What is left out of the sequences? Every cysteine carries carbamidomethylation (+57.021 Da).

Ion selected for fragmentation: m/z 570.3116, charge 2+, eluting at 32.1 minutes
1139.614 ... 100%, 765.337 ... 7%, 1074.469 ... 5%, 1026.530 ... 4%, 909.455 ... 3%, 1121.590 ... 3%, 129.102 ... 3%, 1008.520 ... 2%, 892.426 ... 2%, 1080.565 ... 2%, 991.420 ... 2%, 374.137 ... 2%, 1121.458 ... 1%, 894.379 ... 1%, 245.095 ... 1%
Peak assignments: 892.43 is b8-NH3, 909.46 is b8, 1008.52 is b9, 1139.61 is precursor
Best match: RPRPSGEEVL
ID confidence: 60%

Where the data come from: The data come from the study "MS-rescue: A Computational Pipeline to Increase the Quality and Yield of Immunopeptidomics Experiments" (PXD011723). Sample source (organism): Homo sapiens. No protease step here; the peptides were measured undigested. Which instrument? Orbitrap Fusion Lumos.